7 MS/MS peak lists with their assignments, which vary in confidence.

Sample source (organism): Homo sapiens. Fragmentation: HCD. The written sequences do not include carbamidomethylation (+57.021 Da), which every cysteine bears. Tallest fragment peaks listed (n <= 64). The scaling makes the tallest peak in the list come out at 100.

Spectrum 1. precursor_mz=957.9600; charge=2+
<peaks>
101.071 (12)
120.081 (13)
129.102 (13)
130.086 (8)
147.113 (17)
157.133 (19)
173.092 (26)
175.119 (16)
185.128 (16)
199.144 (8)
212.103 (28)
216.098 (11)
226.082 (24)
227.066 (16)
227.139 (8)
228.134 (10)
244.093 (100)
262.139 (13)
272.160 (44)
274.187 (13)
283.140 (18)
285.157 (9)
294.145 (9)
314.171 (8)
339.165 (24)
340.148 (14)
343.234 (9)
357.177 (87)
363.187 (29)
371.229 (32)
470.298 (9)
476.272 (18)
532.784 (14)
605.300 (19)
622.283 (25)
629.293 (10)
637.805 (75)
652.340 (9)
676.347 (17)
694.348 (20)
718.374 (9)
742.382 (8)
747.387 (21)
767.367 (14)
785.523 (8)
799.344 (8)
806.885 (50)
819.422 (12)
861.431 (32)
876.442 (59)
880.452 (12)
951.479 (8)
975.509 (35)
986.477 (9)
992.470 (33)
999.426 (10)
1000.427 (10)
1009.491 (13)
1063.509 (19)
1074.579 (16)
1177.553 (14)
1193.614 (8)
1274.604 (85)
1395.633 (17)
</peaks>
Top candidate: (+42.01)-NKQDLPNAMNAAEITDK
Reliability: 0.80
Runners-up: NK(+42.01)QDLPNAMNAAEITDK (confidence 0.05)
What each peak is (top candidate):
m/z 357.18: int QDL
m/z 1274.60: y12
m/z 637.81: y12^2+
m/z 806.89: y15-18^2+
m/z 992.47: y9
m/z 861.43: y8
m/z 363.19: y3
m/z 747.39: y7
m/z 694.35: y13^2+
m/z 1063.51: y10
m/z 283.14: int PNA
m/z 476.27: y4
m/z 676.35: y6
m/z 147.11: y1
m/z 1177.55: y11
m/z 262.14: y2
m/z 129.10: y1-18
m/z 101.07: immonium Q
m/z 629.29: y12-17^2+
m/z 285.16: b2
m/z 314.17: int AEI
m/z 130.09: y1-17

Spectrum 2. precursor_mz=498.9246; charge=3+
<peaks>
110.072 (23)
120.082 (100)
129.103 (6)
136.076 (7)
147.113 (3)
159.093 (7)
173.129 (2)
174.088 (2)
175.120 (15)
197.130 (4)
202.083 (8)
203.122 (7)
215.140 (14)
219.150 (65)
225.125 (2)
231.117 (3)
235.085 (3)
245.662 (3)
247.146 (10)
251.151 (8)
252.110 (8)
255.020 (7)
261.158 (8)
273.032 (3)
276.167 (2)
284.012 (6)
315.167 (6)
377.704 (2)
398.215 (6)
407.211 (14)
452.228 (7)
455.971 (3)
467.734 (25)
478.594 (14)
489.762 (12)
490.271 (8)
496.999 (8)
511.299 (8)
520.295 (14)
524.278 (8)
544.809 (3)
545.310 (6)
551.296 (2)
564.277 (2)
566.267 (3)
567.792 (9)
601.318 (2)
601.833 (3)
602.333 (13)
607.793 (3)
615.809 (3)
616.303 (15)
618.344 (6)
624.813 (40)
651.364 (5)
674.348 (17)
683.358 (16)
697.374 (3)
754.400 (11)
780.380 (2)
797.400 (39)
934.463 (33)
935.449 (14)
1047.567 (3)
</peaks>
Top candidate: FVNSLHNYIMTR
Reliability: 0.99
Runners-up: none found
Calculated mass: 1493.7449 Da; Matched intensity: 69%; Organism: Homo sapiens; Order taken from the database: none
What each peak is:
m/z 120.08: immonium F
m/z 219.15: a2
m/z 624.81: y10^2+
m/z 797.40: y6
m/z 934.46: y7
m/z 467.73: y7^2+
m/z 110.07: immonium H
m/z 674.35: y11^2+
m/z 683.36: y5
m/z 616.30: y10-17^2+
m/z 175.12: y1
m/z 520.30: y4
m/z 407.21: y3
m/z 247.15: b2
m/z 567.79: y9^2+
m/z 252.11: int HN
m/z 202.08: int NS
m/z 524.28: y8^2+
m/z 251.15: int LH
m/z 452.23: int NSLH
m/z 136.08: immonium Y
m/z 315.17: int NSL
m/z 615.81: y10-18^2+
m/z 276.17: y2
m/z 780.38: y6-17
m/z 174.09: int NS-28

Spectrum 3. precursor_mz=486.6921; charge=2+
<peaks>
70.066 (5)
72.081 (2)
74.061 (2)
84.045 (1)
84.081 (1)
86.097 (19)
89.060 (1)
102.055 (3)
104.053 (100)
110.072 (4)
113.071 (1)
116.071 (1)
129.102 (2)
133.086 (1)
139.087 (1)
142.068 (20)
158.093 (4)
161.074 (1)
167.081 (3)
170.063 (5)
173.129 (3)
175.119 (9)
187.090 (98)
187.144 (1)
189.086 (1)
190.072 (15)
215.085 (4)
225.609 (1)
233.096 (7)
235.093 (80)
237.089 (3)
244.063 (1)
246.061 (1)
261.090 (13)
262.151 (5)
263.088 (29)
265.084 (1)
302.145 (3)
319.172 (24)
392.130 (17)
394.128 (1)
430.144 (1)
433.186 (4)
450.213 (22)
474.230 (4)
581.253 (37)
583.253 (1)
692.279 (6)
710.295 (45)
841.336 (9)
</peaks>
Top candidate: MMEMMGSR
Reliability: 0.99
Runners-up: none found
Calculated mass: 971.3697 Da; Matched intensity: 67%; Organism: Homo sapiens; Order taken from the database: none
What each peak is:
m/z 104.05: immonium M
m/z 235.09: a2
m/z 710.30: y6
m/z 581.25: y5
m/z 263.09: b2
m/z 319.17: y3
m/z 450.21: y4
m/z 392.13: b3
m/z 261.09: int ME
m/z 841.34: y7
m/z 175.12: y1
m/z 233.10: int ME-28
m/z 692.28: y6-18
m/z 262.15: y2
m/z 433.19: y4-17
m/z 158.09: y1-17
m/z 302.15: y3-17
m/z 102.06: immonium E
m/z 84.05: immonium E-18
m/z 225.61: y4^2+

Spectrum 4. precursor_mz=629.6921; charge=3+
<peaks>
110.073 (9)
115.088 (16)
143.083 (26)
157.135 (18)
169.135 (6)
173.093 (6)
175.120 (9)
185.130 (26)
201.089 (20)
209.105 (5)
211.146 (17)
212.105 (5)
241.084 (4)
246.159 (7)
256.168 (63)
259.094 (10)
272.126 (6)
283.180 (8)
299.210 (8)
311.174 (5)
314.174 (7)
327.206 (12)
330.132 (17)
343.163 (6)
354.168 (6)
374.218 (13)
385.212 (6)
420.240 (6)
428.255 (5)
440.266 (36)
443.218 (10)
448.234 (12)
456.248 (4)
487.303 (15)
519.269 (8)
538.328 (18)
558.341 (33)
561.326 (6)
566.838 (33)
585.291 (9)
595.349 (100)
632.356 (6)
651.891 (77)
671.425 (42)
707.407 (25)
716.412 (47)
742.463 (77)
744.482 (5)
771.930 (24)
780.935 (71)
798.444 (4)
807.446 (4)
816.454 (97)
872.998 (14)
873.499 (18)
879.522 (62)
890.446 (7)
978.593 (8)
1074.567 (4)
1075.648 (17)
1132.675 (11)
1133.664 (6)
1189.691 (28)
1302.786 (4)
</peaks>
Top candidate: AALAEELGGPVHALAIQAR
Reliability: 0.99
Runners-up: none found
Calculated mass: 1886.0374 Da; Matched intensity: 91%; Organism: Homo sapiens; Order taken from the database: none
What each peak is:
m/z 595.35: y12^2+
m/z 816.45: y16^2+
m/z 742.46: y7
m/z 651.89: y13^2+
m/z 780.94: y15^2+
m/z 256.17: b3
m/z 879.52: y8
m/z 716.41: y14^2+
m/z 671.43: y6
m/z 440.27: y8^2+
m/z 558.34: y5
m/z 566.84: y11^2+
m/z 1189.69: y12
m/z 185.13: int AL
m/z 143.08: b2
m/z 707.41: y14-18^2+
m/z 771.93: y15-18^2+
m/z 201.09: int AE
m/z 538.33: y10^2+
m/z 873.50: y17^2+ iso1
m/z 157.14: int AL-28
m/z 1075.65: y10
m/z 330.13: int AEE
m/z 115.09: a2
m/z 487.30: y4
m/z 873.00: y17^2+
m/z 374.22: y3
m/z 327.21: b4
m/z 1132.68: y11
m/z 259.09: int EE
m/z 443.22: int LAEE
m/z 175.12: y1
m/z 110.07: immonium H
m/z 585.29: b6
m/z 299.21: a4
m/z 978.59: y9
m/z 314.17: int LAE
m/z 246.16: y2
m/z 385.21: int ALAE
m/z 173.09: int AE-28
m/z 212.11: int GGP
m/z 209.11: int HA
m/z 428.26: a5
m/z 311.17: int GGPV
m/z 807.45: y16-18^2+
m/z 1302.79: y13
m/z 241.08: int EE-18
m/z 456.25: b5

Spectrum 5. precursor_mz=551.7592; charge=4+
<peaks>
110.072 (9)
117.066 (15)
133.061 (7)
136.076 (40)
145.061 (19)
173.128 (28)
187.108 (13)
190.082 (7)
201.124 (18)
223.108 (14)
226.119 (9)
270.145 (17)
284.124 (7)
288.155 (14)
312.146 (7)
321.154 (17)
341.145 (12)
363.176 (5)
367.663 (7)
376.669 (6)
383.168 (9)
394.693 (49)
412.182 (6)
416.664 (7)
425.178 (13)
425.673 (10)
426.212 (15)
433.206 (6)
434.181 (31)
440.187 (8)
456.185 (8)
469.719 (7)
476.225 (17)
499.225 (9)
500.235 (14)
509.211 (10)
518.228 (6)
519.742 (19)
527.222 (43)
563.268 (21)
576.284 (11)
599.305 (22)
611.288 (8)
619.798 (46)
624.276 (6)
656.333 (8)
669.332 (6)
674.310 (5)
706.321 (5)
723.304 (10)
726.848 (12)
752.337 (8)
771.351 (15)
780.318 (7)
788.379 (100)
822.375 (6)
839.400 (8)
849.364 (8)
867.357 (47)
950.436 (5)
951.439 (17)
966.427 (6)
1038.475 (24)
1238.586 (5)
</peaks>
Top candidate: SGSSHAPQDVSLSYPQHHVGN
Reliability: 0.99
Runners-up: none found
Calculated mass: 2203.0043 Da; Matched intensity: 87%; Organism: Homo sapiens; Order taken from the database: S1-G2, S3-H5, P15-Q16, H18-V19
What each peak is:
m/z 788.38: y7
m/z 394.69: y7^2+
m/z 867.36: b9
m/z 619.80: y11^2+
m/z 527.22: b6
m/z 136.08: immonium Y
m/z 434.18: b9^2+
m/z 173.13: int SL-28
m/z 1038.48: y9
m/z 599.31: int PQHHV
m/z 563.27: y5
m/z 145.06: b2
m/z 519.74: y9^2+
m/z 201.12: int SL
m/z 476.23: y8^2+
m/z 270.15: int SLS-18
m/z 951.44: y8
m/z 117.07: a2
m/z 426.21: y4
m/z 771.35: y7-17
m/z 288.16: int SLS
m/z 500.24: int PQHH
m/z 187.11: int VS
m/z 425.18: b9-18^2+
m/z 341.15: int PQD
m/z 726.85: y13^2+
m/z 576.28: y10^2+
m/z 509.21: b6-18
m/z 425.67: b9-17^2+
m/z 383.17: int SSHA
m/z 226.12: int PQ
m/z 499.23: a6
m/z 110.07: immonium H
m/z 456.19: b5
m/z 752.34: b8
m/z 611.29: y11-17^2+
m/z 839.40: y15^2+
m/z 190.08: y2
m/z 133.06: y1
m/z 367.66: b8-18^2+
m/z 376.67: b8^2+
m/z 966.43: b10
m/z 412.18: int APQD
m/z 669.33: y12^2+
m/z 624.28: b7
m/z 518.23: b11-18^2+
m/z 363.18: int PQH
m/z 1238.59: y11

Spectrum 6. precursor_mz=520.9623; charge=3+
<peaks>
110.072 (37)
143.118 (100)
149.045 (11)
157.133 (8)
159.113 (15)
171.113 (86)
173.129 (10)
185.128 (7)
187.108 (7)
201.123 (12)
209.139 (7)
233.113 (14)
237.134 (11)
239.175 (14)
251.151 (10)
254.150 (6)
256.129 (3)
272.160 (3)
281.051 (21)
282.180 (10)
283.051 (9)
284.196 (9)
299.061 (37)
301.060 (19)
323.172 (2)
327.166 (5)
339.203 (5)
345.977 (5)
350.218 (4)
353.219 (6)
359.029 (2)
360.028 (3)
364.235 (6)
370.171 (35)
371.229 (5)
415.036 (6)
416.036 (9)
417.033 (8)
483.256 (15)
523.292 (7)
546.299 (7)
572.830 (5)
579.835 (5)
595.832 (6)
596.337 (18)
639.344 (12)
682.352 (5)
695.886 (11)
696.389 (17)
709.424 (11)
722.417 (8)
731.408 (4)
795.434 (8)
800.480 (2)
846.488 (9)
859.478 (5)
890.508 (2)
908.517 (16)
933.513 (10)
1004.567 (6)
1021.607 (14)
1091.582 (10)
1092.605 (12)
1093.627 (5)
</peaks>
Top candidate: VALSVSASHLLLHVD
Reliability: 0.99
Runners-up: none found
Calculated mass: 1559.8671 Da; Matched intensity: 66%; Organism: Homo sapiens; Order taken from the database: S6-A7, V14-D15
What each peak is:
m/z 143.12: a2
m/z 171.11: b2
m/z 110.07: immonium H
m/z 370.17: y3
m/z 596.34: y5
m/z 696.39: y13^2+ iso1
m/z 159.11: int SV-28
m/z 483.26: y4
m/z 233.11: y2
m/z 201.12: int LS
m/z 639.34: y12^2+
m/z 237.13: int HV
m/z 695.89: y13^2+
m/z 709.42: y6
m/z 933.51: y8
m/z 173.13: int LS-28
m/z 1091.58: y10
m/z 251.15: int HL
m/z 284.20: b3
m/z 846.49: y7
m/z 157.13: int AL-28
m/z 546.30: y10^2+
m/z 187.11: int SV
m/z 185.13: int AL
m/z 209.14: int HV-28
m/z 364.24: int HLL
m/z 353.22: b4-18
m/z 254.15: int ALS-18
m/z 595.83: y11^2+
m/z 371.23: b4
m/z 350.22: int LHV
m/z 731.41: y14^2+
m/z 272.16: int ALS

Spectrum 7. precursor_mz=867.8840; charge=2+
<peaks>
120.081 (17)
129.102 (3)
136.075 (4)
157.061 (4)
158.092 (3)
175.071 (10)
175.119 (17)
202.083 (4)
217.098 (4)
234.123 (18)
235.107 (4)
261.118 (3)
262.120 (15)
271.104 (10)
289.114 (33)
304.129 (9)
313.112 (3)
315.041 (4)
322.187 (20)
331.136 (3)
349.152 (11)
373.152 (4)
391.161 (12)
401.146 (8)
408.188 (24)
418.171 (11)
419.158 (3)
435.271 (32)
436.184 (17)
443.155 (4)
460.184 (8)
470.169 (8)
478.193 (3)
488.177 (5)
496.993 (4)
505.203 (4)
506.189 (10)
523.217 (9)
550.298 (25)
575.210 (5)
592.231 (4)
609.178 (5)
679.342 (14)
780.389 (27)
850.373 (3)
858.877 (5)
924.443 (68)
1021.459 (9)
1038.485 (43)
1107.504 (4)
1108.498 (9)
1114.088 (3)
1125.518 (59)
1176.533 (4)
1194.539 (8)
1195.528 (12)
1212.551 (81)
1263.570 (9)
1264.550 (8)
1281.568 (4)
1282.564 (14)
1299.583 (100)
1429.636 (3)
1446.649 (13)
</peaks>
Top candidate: SSNFSSSNGSTEDLFR
Reliability: 0.99
Runners-up: none found
Calculated mass: 1733.7493 Da; Matched intensity: 87%; Organism: Homo sapiens; Order taken from the database: G9-S10
What each peak is:
m/z 1299.58: y12
m/z 1212.55: y11
m/z 924.44: y8
m/z 1125.52: y10
m/z 1038.49: y9
m/z 289.11: b3
m/z 435.27: y3
m/z 780.39: y6
m/z 550.30: y4
m/z 408.19: a4
m/z 322.19: y2
m/z 234.12: int NF-28
m/z 120.08: immonium F
m/z 175.12: y1
m/z 436.18: b4
m/z 262.12: int NF
m/z 1282.56: y12-17
m/z 679.34: y5
m/z 1446.65: y13
m/z 1195.53: y11-17
m/z 349.15: int SNF
m/z 418.17: b4-18
m/z 506.19: b5-17
m/z 271.10: b3-18
m/z 175.07: b2
m/z 1021.46: y9-17
m/z 1108.50: y10-17
m/z 523.22: b5
m/z 1194.54: y11-18
m/z 858.88: prec-18^2+
m/z 1107.50: y10-18
m/z 202.08: int SN
m/z 217.10: int FS-18
m/z 235.11: int FS
m/z 157.06: b2-18
m/z 1281.57: y12-18
m/z 592.23: b6-18
m/z 505.20: b5-18
m/z 261.12: a3
m/z 419.16: b4-17
m/z 1429.64: y13-17
m/z 158.09: y1-17